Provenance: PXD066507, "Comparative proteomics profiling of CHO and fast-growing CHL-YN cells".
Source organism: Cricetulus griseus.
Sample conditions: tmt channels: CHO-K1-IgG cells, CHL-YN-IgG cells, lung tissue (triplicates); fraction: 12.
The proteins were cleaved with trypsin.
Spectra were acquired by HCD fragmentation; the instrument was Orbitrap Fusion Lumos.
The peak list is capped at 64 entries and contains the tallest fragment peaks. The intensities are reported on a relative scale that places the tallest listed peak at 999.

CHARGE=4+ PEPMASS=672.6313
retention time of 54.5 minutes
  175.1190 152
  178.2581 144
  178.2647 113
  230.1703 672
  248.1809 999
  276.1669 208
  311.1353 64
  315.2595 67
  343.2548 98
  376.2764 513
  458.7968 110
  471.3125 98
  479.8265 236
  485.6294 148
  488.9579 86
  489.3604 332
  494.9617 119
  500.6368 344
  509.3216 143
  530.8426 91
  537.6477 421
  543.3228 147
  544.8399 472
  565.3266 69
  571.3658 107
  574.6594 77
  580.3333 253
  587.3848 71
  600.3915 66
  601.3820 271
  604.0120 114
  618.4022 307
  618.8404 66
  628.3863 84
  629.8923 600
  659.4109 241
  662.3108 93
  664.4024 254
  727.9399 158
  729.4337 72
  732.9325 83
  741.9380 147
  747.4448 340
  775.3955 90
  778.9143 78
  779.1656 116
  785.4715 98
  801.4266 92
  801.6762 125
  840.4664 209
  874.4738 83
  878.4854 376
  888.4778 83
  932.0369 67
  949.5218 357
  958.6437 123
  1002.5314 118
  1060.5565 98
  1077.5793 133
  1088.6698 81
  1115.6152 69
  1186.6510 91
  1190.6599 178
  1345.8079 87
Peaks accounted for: 376.2764 y1, 489.3604 y2, 618.4022 y3, 747.4448 y4, 878.4854 y5, 949.5218 y6, 1077.5793 y7, 458.7968 b4 2+, 509.3216 b5 2+, 1088.6698 b6, 544.8399 b6 2+, 601.3820 b7 2+, 629.8923 b8 2+, 1345.8079 b9, 741.9380 b10 2+, 494.9617 b10 3+, 537.6477 b11 3+, 580.3333 b12 3+, 604.0120 b13 3+, 600.3915 y3-H2O, 729.4337 y4-H2O, 1060.5565 y7-NH3, 664.4024 b9-H2O 2+, 732.9325 b10-H2O 2+, 230.1703 intact tag
First choice: [TMT6plex]-SK[TMT6plex]LETAIGSHQQAMEELK[TMT6plex]
Conf.: very high
Elemental formula: C108[13C]12H202N27[15N]3O36S
Calculated mass: 2686.4932 Da
Precursor error: +1.1 ppm
Explained intensity: 53%
Bond coverage: 14 of 17
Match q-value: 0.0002
Order not fixed by the main ion series: S1-E4